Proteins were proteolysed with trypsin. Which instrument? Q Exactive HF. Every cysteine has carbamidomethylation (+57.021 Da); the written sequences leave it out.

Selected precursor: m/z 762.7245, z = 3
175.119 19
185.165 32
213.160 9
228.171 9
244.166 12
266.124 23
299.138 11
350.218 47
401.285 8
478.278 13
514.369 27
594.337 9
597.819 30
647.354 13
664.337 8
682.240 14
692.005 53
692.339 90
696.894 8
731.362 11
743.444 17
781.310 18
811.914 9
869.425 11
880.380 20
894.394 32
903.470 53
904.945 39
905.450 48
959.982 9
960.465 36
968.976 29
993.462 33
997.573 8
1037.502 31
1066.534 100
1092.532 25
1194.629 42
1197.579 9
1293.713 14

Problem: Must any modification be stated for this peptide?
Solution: No, none.

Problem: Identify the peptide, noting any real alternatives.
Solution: VIHQADDDVVKYCNDILLR - 0.99

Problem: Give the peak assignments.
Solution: 1066.534: y8; 692.339: y17 3+ M+1; 903.470: y7; 692.005: y17 3+; 905.450: y15 2+ M+1; 350.218: b3; 1194.629: y9; 904.945: y15 2+; 960.465: y16-NH3 2+; 993.462: b9; 185.165: a2; 894.394: b8; 1037.502: y17 2+; 597.819: y9 2+; 968.976: y16 2+; 514.369: y4; 1092.532: b10; 266.124: HQ internal; 175.119: y1; 743.444: y6; 478.278: b4; 647.354: y10 2+; 869.425: y14 2+; 811.914: y13 2+; 213.160: b2; 228.171: VK internal; 401.285: y3; 664.337: b6